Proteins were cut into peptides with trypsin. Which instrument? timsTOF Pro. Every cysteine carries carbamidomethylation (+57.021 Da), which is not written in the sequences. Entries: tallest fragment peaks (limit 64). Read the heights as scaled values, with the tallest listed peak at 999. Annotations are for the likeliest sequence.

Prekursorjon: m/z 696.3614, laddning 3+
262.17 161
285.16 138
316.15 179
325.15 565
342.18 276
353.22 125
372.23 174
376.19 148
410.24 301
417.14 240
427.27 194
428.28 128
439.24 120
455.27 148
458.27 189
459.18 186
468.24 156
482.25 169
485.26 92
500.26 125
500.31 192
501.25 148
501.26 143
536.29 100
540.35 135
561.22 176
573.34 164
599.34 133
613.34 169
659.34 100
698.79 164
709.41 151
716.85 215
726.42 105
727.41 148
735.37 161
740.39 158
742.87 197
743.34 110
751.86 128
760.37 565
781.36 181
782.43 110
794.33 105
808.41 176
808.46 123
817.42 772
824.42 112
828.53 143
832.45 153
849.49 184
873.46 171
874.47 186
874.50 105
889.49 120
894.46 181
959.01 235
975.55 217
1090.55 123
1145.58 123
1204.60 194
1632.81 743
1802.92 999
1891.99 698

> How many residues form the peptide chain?
It contains 19 residues.

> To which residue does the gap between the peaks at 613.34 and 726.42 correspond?
Observed difference: 113.08. Matching residue: leucine or isoleucine (L/I). Residue mass: 113.08.

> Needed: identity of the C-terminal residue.
That is arginine (R).

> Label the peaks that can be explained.
500.26 → y4
613.34 → y5
726.42 → y6
1204.60 → y10
659.34 → y11 2+
716.85 → y12 2+
760.37 → y13 2+
1632.81 → y14
873.46 → y15 2+
1802.92 → y16
285.16 → b3
342.18 → b4
455.27 → b5
482.25 → y4-H2O
536.29 → y9-H2O 2+
751.86 → y13-NH3 2+
808.41 → y14-NH3 2+
325.15 → b4-NH3
427.27 → a5

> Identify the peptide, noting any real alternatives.
GNLGIISDIDDTFLISHTR (confidence 99%)

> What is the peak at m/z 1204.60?
That peak, m/z 1204.60, is y10: the last 10 residues (DDTFLISHTR), charge 1+.

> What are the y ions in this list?
y4, y5, y6, y10, y11, y12, y13, y14, y15 and y16.

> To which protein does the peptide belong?
Phosphatidate phosphatase APP1 catalytic domain-containing protein (BKM63_10350, A0A1J7CKB9), residues 116 to 134 (shared; other genes: 1).